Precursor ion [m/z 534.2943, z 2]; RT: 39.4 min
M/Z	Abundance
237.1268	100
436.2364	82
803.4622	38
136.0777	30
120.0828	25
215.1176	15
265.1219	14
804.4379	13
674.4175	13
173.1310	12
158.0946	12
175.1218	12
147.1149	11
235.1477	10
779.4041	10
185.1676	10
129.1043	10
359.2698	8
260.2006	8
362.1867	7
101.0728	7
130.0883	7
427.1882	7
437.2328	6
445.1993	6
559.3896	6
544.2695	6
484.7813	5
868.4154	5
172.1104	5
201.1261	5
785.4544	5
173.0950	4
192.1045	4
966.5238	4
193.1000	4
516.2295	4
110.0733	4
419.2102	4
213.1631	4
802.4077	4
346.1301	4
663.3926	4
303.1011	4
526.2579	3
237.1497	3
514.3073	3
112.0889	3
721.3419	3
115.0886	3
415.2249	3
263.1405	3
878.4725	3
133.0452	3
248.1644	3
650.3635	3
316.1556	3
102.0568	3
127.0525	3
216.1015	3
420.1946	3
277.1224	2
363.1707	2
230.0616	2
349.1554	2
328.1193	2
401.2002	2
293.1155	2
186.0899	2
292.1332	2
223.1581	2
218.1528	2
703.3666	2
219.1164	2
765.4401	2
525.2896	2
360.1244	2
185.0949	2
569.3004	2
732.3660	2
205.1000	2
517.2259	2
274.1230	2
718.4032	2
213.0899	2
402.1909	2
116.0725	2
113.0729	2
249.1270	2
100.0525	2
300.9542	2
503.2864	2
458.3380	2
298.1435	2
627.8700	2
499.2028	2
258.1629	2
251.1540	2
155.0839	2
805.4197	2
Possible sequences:
* TYEDTVVLK - 0.99
Formula: C48H78N10O17; Theoretical neutral mass: 1066.5546 Da; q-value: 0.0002; Protein: ABC transporter ATP-binding protein (potA, A0A1D2K0H1); Taxon: Brochothrix thermosphacta; Precursor neutral mass: 1066.574 Da; Order taken from the database: none
Fragment ions: imm. E at 102.0568; y1-18 at 129.1043; y1-17 at 130.0883; imm. Y at 136.0777; y1 at 147.1149; a2 at 237.1268; y2 at 260.2006; b2 at 265.1219; int(DTV-18) at 298.1435; int(DTV) at 316.1556; int(EDT-18) at 328.1193; int(EDT) at 346.1301; y3 at 359.2698; int(DTVV) at 415.2249; int(EDTV) at 445.1993; y4 at 458.3380; prec-18^2+ at 525.2896; y5 at 559.3896; y6 at 674.4175; y7-18 at 785.4544; y7 at 803.4622; y8 at 966.5238

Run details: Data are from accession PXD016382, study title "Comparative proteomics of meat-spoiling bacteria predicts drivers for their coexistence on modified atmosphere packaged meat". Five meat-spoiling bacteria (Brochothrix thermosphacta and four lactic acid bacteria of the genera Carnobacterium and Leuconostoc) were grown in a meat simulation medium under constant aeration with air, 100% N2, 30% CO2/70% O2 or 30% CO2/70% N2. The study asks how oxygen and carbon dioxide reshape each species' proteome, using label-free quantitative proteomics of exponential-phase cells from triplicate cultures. Sample details: material: bacterial cells; medium: meat simulation medium; time: exponential growth phase. Proteins were proteolysed with trypsin. Mass spectrometer: Q Exactive HF-X. Fragmentation method: HCD.